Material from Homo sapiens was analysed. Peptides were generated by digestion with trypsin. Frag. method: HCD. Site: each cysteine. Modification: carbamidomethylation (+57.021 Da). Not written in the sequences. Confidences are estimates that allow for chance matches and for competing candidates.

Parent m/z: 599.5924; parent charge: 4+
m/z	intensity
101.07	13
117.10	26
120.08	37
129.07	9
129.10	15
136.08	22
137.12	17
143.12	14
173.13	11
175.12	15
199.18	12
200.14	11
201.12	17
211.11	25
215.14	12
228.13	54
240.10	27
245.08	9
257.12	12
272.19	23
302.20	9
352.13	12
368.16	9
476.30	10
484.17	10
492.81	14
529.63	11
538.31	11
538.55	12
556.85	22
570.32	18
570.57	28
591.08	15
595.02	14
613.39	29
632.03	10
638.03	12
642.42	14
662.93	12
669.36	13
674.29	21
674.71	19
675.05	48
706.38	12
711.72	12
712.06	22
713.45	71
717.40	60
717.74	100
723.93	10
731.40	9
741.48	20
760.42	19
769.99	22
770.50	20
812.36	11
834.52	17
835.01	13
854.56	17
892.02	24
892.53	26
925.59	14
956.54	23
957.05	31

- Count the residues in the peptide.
  Residue count: 21.

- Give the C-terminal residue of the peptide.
  Arginine, written R.

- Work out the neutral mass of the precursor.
  Evaluating 4 × (m/z − 1.00728) gives 2394.340 Da.

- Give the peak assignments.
  m/z 175.12: y1+
m/z 272.19: y4++
m/z 492.81: y9++
m/z 556.85: y10++
m/z 613.39: y11++
m/z 662.93: y12++
m/z 713.45: y13++
m/z 769.99: y14++
m/z 834.52: y15++
m/z 892.02: y16++
m/z 595.02: y16+++
m/z 956.54: y17++
m/z 638.03: y17+++
m/z 228.13: b2+
m/z 706.38: b12++
m/z 211.11: b2-NH3+
m/z 200.14: a2+
m/z 101.07: Imm-Q
m/z 957.05: y17++ isotope

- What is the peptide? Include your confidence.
  - VQQQEDEITVLKAALADVLRR - 99%